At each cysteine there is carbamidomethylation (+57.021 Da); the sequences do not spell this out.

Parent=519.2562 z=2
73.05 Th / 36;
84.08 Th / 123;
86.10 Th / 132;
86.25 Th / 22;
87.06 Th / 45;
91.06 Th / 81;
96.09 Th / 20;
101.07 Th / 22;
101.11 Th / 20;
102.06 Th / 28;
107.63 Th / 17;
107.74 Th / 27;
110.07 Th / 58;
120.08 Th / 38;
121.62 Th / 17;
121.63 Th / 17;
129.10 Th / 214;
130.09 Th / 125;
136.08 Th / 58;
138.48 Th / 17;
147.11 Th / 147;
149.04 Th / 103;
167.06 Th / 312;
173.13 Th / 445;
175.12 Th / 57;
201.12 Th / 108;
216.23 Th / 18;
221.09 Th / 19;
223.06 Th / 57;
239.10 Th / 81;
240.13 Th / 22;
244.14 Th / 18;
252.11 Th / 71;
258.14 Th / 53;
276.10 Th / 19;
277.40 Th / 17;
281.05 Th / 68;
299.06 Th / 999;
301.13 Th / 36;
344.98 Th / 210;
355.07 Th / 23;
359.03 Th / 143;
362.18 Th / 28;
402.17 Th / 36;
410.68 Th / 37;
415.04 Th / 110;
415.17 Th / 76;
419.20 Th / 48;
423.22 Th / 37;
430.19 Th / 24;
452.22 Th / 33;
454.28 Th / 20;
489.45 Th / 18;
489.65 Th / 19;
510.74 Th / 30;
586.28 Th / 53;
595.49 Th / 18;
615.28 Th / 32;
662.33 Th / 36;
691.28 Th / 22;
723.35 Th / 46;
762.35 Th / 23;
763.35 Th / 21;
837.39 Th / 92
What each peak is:
147.11,y1
423.22,y3
586.28,y4
723.35,y5
362.18,y5 2+
837.39,y6
419.20,y6 2+
201.12,b2
452.22,b4
615.28,b5
762.35,b6
129.10,y1-H2O
130.09,y1-NH3
258.14,y2-H2O
410.68,y6-NH3 2+
173.13,a2
510.74,parent-NH3 2+
415.17,NHY internal
84.08,immonium K-NH3
86.10,immonium L/I
87.06,immonium N
101.11,immonium K
102.06,immonium E
110.07,immonium H
120.08,immonium F
136.08,immonium Y
Candidates:
1. SLNHYFEK - 0.99
Molecular formula: C48H68N12O14 | Matched intensity: 43% | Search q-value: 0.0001 | Source protein: RRM domain-containing protein (ASPBRDRAFT_43218, A0A1L9UJI4) | Location: 183-190 | Protein's organism: Aspergillus brasiliensis | Stretches of unproven order: S1-L2

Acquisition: The sample material stems from Aspergillus brasiliensis CBS 101740. Sample details: strain: CBS 101740; material: conidia; treatment: pulsed light; dose: 1.24 J/cm2. The protease here was trypsin. The mass spectrometer was Q Exactive HF.